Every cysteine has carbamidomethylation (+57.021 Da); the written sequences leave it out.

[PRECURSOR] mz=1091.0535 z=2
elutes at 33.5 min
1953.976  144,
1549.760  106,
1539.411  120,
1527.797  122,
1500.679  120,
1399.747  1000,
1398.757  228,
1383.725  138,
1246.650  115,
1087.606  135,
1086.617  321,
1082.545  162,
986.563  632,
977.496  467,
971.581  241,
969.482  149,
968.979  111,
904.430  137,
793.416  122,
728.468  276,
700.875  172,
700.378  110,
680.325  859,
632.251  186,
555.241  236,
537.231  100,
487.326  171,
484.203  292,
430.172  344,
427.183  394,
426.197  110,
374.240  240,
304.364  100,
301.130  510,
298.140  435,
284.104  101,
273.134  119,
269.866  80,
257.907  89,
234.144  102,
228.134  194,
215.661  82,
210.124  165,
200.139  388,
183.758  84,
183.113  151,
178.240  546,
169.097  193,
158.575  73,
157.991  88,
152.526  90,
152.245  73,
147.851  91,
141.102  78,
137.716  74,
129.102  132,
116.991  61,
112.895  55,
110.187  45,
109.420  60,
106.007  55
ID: QVPAEEGAPTDN[Deamidated]KDIQLNLK
Conf.: 0.90
Chemical formula: C93H153N25O35; Calculated monoisotopic mass: 2180.0961 Da; Error: -1.7 ppm; Matched intensity: 49%; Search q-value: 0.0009; Measured neutral mass: 2180.092 Da; Order not fixed by the main ion series: Q1-V2, P3-E6, G7-A8, P9-D11, K13-D14, I15-Q16, N18-K20
Fragment assignments:
mz,ion
129.10,y1-H2O
200.14,a2
210.12,b2-H2O
228.13,b2
298.14,PAE internal
374.24,y3
427.18,PAEE internal
484.20,PAEEG internal
487.33,y4
555.24,PAEEGA internal
700.38,y12²⁺
700.88,y12²⁺ iso1
728.47,y6
904.43,b17²⁺
968.98,y18-NH3²⁺
969.48,y18-NH3²⁺ iso1
971.58,y8
977.50,y18²⁺
1082.55,p-NH3²⁺
1086.62,y9
1399.75,y12
1527.80,y14
1953.98,y18

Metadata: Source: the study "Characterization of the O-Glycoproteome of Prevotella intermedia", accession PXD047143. Organism(s): Prevotella intermedia ATCC 25611 = DSM 20706. Proteins were subjected to digestion with trypsin. MS/MS on Orbitrap Fusion Lumos, fragmentation by HCD.